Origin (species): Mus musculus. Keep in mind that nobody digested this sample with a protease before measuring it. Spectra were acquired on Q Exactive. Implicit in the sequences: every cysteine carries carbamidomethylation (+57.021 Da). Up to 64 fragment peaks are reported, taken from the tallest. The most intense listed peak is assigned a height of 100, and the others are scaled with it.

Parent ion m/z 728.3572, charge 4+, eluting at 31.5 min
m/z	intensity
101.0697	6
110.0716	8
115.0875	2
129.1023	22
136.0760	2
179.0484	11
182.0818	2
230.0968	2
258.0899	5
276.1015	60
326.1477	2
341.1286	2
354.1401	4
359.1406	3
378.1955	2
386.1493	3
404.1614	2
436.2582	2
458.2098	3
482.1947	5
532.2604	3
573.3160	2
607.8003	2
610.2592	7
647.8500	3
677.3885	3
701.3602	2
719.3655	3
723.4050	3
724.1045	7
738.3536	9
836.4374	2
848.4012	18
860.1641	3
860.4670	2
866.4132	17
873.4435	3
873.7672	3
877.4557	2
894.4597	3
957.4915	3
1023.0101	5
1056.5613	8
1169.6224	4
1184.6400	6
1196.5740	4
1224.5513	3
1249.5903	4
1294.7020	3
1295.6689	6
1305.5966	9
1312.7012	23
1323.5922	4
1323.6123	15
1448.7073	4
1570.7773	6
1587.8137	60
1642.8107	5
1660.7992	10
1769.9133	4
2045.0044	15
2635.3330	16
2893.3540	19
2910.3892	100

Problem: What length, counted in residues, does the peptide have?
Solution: Residue count: 24.

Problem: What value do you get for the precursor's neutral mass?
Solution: A neutral mass of 2909.400 Da follows from (m/z − 1.00728) × 4.

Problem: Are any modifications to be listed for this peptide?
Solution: Yes, record acetylation on the N-terminus.

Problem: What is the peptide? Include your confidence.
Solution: [+42.0106]-SSHQQKQPCTVPPQLHQQQVKQPC
Probability correct: 99%
Alternative assignments: nothing close

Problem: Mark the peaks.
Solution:
| m/z | ion |
|---|---|
| 101.0697 | immonium Q |
| 110.0716 | immonium H |
| 179.0484 | y1 |
| 258.0899 | y2-H2O |
| 276.1015 | y2 |
| 326.1477 | a3 |
| 341.1286 | int(PCT-H2O) |
| 354.1401 | b3 |
| 359.1406 | int(PCT) |
| 386.1493 | y3-H2O |
| 404.1614 | y3 |
| 436.2582 | int(PPQL) |
| 458.2098 | int(PCTV) |
| 482.1947 | b4 |
| 532.2604 | y4 |
| 573.3160 | int(PPQLH) |
| 610.2592 | b5 |
| 724.1045 | parent-NH3 4+ |
| 738.3536 | b6 |
| 836.4374 | b21 3+ |
| 848.4012 | b7-H2O |
| 866.4132 | b7 |
| 894.4597 | y15 2+ |
| 1023.0101 | y17 2+ |
| 1224.5513 | b10 |
| 1305.5966 | b11-H2O |
| 1323.6123 | b11 |
| 1570.7773 | y13-NH3 |
| 1587.8137 | y13 |
| 1769.9133 | y15-H2O |
| 2045.0044 | y17 |
| 2635.3330 | b22 |

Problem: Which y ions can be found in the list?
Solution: y1, y2, y3, y4, y13, y15 and y17.

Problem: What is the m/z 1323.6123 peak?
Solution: m/z 1323.6123 corresponds to b11, i.e. the first 11 residues (SSHQQKQPCTV), charge 1+.